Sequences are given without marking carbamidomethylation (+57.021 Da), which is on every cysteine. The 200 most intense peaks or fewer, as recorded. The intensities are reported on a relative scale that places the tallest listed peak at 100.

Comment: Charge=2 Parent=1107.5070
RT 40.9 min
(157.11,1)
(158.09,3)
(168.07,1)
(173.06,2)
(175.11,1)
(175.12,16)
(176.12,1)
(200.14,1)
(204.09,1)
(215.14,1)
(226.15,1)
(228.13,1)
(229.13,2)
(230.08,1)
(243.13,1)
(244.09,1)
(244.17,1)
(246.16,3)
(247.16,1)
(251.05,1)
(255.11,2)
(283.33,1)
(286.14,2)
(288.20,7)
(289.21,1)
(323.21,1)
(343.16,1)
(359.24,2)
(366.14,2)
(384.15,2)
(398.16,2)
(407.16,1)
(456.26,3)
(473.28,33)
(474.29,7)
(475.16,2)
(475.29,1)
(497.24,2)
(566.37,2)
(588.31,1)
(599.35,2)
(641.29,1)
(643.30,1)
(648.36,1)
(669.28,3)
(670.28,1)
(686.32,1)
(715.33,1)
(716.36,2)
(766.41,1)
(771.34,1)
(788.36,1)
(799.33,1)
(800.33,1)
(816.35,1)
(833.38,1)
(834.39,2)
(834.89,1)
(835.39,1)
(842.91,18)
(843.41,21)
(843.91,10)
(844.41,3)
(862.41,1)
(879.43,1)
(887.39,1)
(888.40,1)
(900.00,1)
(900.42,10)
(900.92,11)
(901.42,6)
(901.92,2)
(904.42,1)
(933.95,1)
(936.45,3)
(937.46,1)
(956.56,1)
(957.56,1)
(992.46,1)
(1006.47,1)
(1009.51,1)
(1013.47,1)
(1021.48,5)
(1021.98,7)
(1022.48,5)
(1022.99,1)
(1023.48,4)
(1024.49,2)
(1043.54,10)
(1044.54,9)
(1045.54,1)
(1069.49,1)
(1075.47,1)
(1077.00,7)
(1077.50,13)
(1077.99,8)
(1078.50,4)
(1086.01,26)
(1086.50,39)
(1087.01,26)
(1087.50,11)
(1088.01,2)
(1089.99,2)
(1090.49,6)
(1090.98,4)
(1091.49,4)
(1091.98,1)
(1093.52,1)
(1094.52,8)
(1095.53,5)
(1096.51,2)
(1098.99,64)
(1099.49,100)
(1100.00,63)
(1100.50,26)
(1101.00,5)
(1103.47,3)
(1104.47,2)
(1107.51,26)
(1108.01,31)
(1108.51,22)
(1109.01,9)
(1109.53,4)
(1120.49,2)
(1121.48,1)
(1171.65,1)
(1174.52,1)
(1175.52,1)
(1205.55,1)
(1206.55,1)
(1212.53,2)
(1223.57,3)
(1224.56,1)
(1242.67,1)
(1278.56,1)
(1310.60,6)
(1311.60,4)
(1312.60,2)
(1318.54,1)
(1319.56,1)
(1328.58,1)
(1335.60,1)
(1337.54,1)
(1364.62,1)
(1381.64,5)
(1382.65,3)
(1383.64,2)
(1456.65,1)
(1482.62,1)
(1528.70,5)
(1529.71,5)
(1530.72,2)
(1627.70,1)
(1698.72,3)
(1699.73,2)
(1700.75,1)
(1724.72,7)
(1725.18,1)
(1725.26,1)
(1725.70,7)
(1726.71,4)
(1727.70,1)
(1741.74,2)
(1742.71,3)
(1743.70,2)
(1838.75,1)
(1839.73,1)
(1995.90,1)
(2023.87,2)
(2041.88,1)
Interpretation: [Carbamyl]-ELEDRFASEASGYQDNIAR
Confidence in the match: high, 99%
Lower-ranked matches: nothing close
Molecular formula: C92H140N28O36
Calculated mass: 2212.9985 Da
Error: +0.4 ppm
Source protein: Desmin (DES, P17661)
Precursor neutral mass: 2212.999 Da
Assignments: 157.11 y1-18, 158.09 y1-17, 173.06 b1, 175.12 y1, 176.12 y1 isotope, 200.14 NI-28 internal, 215.14 LE-28 internal, 228.13 NI internal, 229.13 y2-17, 230.08 DN internal, 243.13 LE internal, 244.09 QD internal, 246.16 y2, 286.14 b2, 343.16 DNI internal, 359.24 y3, 407.16 YQD internal, 456.26 y4-17, 473.28 y4, 474.29 y4 isotope, 475.29 y4 2nd isotope, 588.31 y5, 669.28 b5-17, 670.28 b5-17 isotope, 686.32 b5, 716.36 y6, 816.35 b6-17, 833.38 b6, 834.39 y15-17(2+), 834.89 y15-17(2+) isotope, 835.39 y15-17(2+) 2nd isotope, 842.91 y15(2+), 843.41 y15(2+) isotope, 843.91 y15(2+) 2nd isotope, 844.41 y15(2+) 3rd isotope, 862.41 y7-17, 879.43 y7, 887.39 b7-17, 888.40 b7-17 isotope, 900.42 y16(2+), 900.92 y16(2+) isotope, 901.42 y16(2+) 2nd isotope, 901.92 y16(2+) 3rd isotope, 904.42 b7, 936.45 y8, 937.46 y8 isotope, 1006.47 y9-17, 1021.48 y18(2+), 1021.98 y18(2+) isotope, 1022.48 y18(2+) 2nd isotope, 1022.99 y18(2+) 3rd isotope, 1077.50 y10-17, 1078.50 y10-17 isotope, 1094.52 y10, 1095.53 y10 isotope, 1098.99 precursor-17(2+), 1099.49 precursor-17(2+) isotope, 1100.00 precursor-17(2+) 2nd isotope, 1100.50 precursor-17(2+) 3rd isotope, 1103.47 b9-17, 1104.47 b9-17 isotope, 1107.51 precursor(2+), 1108.01 precursor(2+) isotope, 1108.51 precursor(2+) 2nd isotope, 1109.01 precursor(2+) 3rd isotope, 1120.49 b9, 1205.55 y11-18, 1206.55 y11-17, 1223.57 y11, 1224.56 y11 isotope, 1278.56 b11, 1310.60 y12, 1311.60 y12 isotope, 1312.60 y12 2nd isotope, 1364.62 y13-17, 1381.64 y13, 1382.65 y13 isotope, 1528.70 y14, 1529.71 y14 isotope, 1530.72 y14 2nd isotope, 1724.72 b15-17, 1741.74 b15, 1838.75 b16-17

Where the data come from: The sample analysed here came from Homo sapiens. The sample: material: lung tissue; clinical group: lung squamous cell carcinoma tumor; method: label-free LC-MS/MS, Q Exactive, basic reversed-phase fractionation; fraction: bRPLC fraction 06. Digestion of the proteins employed trypsin. MS2 fragmentation method: HCD.